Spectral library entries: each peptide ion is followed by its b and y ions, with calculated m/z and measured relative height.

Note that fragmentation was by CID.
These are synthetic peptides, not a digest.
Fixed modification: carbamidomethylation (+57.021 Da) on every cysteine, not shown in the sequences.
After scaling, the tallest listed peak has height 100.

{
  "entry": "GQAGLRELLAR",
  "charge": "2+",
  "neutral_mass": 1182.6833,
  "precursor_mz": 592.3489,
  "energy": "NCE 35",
  "peaks": {"1009.579": [76, "b10"],"998.611": [1, "y9"],"938.542": [40, "b9"],"927.573": [1, "y8"],"825.458": [17, "b8"],"757.468": [1, "y6"],"712.374": [29, "b7"],"601.367": [24, "y5"],"583.331": [100, "b6"],"563.838": [2, "y10^2"],"499.809": [15, "y9^2"],"472.324": [51, "y4"],"469.775": [2, "b9^2"],"464.290": [8, "y8^2"],"435.780": [3, "y7^2"],"427.230": [4, "b5"],"413.233": [1, "b8^2"],"379.238": [2, "y6^2"],"359.240": [10, "y3"],"356.690": [1, "b7^2"],"314.146": [2, "b4"],"257.124": [6, "b3"],"246.156": [7, "y2"],"186.087": [12, "b2"],"175.119": [16, "y1"]}
}

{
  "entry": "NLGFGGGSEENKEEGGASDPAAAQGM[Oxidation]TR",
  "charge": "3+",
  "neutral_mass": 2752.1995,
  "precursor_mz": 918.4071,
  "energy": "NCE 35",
  "peaks": {"1835.768": [15, "b19"],"1633.709": [4, "b17"],"1562.672": [2, "b16"],"1505.650": [4, "b15"],"1448.629": [17, "b14"],"1434.628": [2, "y15"],"1319.586": [10, "b13"],"1305.585": [12, "y14"],"1290.051": [4, "b27^2"],"1263.543": [90, "y26^2"],"1248.564": [4, "y13"],"1239.527": [10, "b26^2"],"1235.033": [29, "y25^2"],"1191.542": [12, "y12"],"1190.544": [6, "b12"],"1166.010": [4, "b25^2"],"1161.499": [100, "y24^2"],"1137.499": [33, "b24^2"],"1132.988": [29, "y23^2"],"1120.505": [54, "y11"],"1104.477": [15, "y22^2"],"1075.966": [15, "y21^2"],"1073.470": [33, "b23^2"],"1062.449": [6, "b11"],"1037.951": [46, "b22^2"],"1033.473": [50, "y10"],"1032.450": [12, "y20^2"],"1002.432": [31, "b21^2"],"967.929": [12, "y19^2"],"966.914": [4, "b20^2"],"948.406": [8, "b10"],"903.408": [17, "y18^2"],"860.874": [38, "b18^2"],"846.386": [8, "y17^2"],"821.393": [12, "y8"],"819.363": [6, "b9"],"817.358": [56, "b17^2"],"782.339": [12, "y16^2"],"753.329": [6, "b15^2"],"750.356": [42, "y7"],"724.818": [4, "b14^2"],"717.818": [4, "y15^2"],"690.321": [4, "b8"],"679.319": [67, "y6"],"660.297": [4, "b13^2"],"653.296": [12, "y14^2"],"608.282": [38, "y5"],"603.289": [4, "b7"],"596.275": [4, "y12^2"],"560.756": [8, "y11^2"],"546.267": [2, "b6"],"517.240": [8, "y10^2"],"489.246": [2, "b5"],"480.223": [27, "y4"],"459.727": [52, "y9^2"],"432.224": [8, "b4"],"423.202": [2, "y3"],"285.156": [8, "b3"]}
}

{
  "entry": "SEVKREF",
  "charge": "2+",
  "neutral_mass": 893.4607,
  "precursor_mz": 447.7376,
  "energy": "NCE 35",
  "peaks": {"807.436": [2, "y6"],"729.389": [16, "b6"],"678.393": [31, "y5"],"600.346": [7, "b5"],"579.325": [51, "y4"],"451.230": [10, "y3"],"404.222": [17, "y6^2"],"365.198": [100, "b6^2"],"339.700": [56, "y5^2"],"316.150": [6, "b3"],"300.677": [4, "b5^2"],"290.166": [7, "y4^2"],"222.626": [2, "b4^2"],"217.082": [15, "b2"],"166.086": [15, "y1"]}
}

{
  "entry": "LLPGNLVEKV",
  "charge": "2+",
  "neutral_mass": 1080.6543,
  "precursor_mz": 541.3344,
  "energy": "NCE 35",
  "peaks": {"855.493": [23, "y8"],"836.488": [1, "b8"],"482.795": [2, "b9^2"],"428.250": [100, "y8^2"],"227.175": [6, "b2"]}
}

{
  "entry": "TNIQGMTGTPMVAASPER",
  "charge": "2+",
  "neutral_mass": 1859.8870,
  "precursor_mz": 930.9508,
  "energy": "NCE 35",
  "peaks": {"1686.783": [8, "b17"],"1645.804": [2, "y16"],"1557.740": [1, "b16"],"1532.720": [8, "y15"],"1460.687": [14, "b15"],"1404.661": [38, "y14"],"1373.655": [13, "b14"],"1347.640": [10, "y13"],"1302.618": [11, "b13"],"1231.581": [21, "b12"],"1216.599": [59, "y12"],"1132.513": [6, "b11"],"1115.551": [56, "y11"],"1058.530": [18, "y10"],"1001.472": [4, "b10"],"957.482": [100, "y9"],"904.419": [48, "b9"],"880.427": [4, "y17^2"],"860.429": [5, "y8"],"823.405": [32, "y16^2"],"803.372": [7, "b8"],"766.863": [23, "y15^2"],"746.350": [21, "b7"],"729.389": [30, "y7"],"702.834": [4, "y14^2"],"645.302": [11, "b6"],"630.321": [39, "y6"],"559.283": [16, "y5"],"558.279": [3, "y11^2"],"529.769": [21, "y10^2"],"514.262": [3, "b5"],"488.246": [30, "y4"],"457.241": [9, "b4"],"401.214": [18, "y3"],"329.182": [1, "b3"]}
}

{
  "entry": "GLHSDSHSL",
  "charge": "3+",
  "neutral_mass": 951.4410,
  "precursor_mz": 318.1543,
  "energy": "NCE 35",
  "peaks": {"558.252": [2, "y5"],"510.231": [3, "b5"],"448.217": [48, "y8^2"],"443.225": [24, "y4"],"411.180": [61, "b8^2"],"395.204": [2, "b4"],"391.675": [100, "y7^2"],"367.664": [20, "b7^2"],"356.193": [3, "y3"],"308.172": [7, "b3"],"299.135": [29, "b6^2"],"279.630": [2, "y5^2"],"255.619": [26, "b5^2"],"222.116": [2, "y4^2"],"219.134": [16, "y2"],"198.106": [2, "b4^2"],"171.113": [9, "b2"],"154.589": [3, "b3^2"],"132.102": [4, "y1"],"110.071": [3, "imm. H"]}
}

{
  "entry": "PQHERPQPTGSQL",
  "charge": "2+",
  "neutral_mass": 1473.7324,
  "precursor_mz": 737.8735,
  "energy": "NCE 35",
  "peaks": {"1249.628": [38, "y11"],"1215.587": [9, "b11"],"1128.554": [5, "b10"],"1112.569": [11, "y10"],"1071.533": [4, "b9"],"983.527": [17, "y9"],"873.433": [58, "b7"],"827.426": [12, "y8"],"730.373": [9, "y7"],"689.347": [39, "y12^2"],"672.326": [100, "b12^2"],"648.321": [17, "b5"],"625.318": [64, "y11^2"],"608.297": [8, "b11^2"],"602.314": [62, "y6"],"564.781": [11, "b10^2"],"492.220": [16, "b4"],"437.220": [2, "b7^2"],"363.178": [4, "b3"],"347.193": [2, "y3"],"260.160": [9, "y2"],"226.119": [6, "b2"]}
}

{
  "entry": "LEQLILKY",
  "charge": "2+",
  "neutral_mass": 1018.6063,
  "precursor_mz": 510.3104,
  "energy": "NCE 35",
  "peaks": {"906.529": [5, "y7"],"838.540": [59, "b7"],"777.487": [50, "y6"],"710.445": [100, "b6"],"649.428": [18, "y5"],"597.361": [53, "b5"],"536.344": [18, "y4"],"484.277": [20, "b4"],"453.768": [2, "y7^2"],"423.260": [30, "y3"],"419.773": [23, "b7^2"],"389.247": [5, "y6^2"],"371.193": [15, "b3"],"310.176": [38, "y2"],"243.134": [26, "b2"],"182.081": [43, "y1"]}
}

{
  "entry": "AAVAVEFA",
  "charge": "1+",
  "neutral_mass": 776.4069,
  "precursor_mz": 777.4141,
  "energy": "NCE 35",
  "peaks": {"706.377": [1, "y7"],"688.366": [100, "b7"],"635.340": [5, "y6"],"541.298": [42, "b6"],"536.271": [4, "y5"],"465.234": [3, "y4"],"412.255": [16, "b5"],"313.187": [7, "b4"],"242.150": [1, "b3"]}
}

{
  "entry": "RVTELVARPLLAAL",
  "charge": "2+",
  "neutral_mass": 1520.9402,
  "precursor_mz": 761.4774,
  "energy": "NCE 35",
  "peaks": {"1365.846": [38, "y13"],"1266.778": [41, "y12"],"1248.779": [1, "b11"],"1165.730": [16, "y11"],"1135.695": [5, "b10"],"1036.688": [86, "y10"],"1022.611": [2, "b9"],"925.558": [23, "b8"],"923.604": [33, "y9"],"824.535": [23, "y8"],"769.457": [21, "b7"],"753.498": [61, "y7"],"698.420": [34, "b6"],"695.930": [100, "b13^2"],"683.427": [9, "y13^2"],"660.411": [34, "b12^2"],"633.893": [5, "y12^2"],"624.893": [22, "b11^2"],"599.351": [25, "b5"],"597.397": [23, "y6"],"583.369": [6, "y11^2"],"568.351": [15, "b10^2"],"511.809": [5, "b9^2"],"500.344": [2, "y5"],"486.267": [44, "b4"],"463.283": [23, "b8^2"],"387.260": [3, "y4"],"385.232": [3, "b7^2"],"357.224": [5, "b3"],"274.176": [2, "y3"],"256.177": [3, "b2"]}
}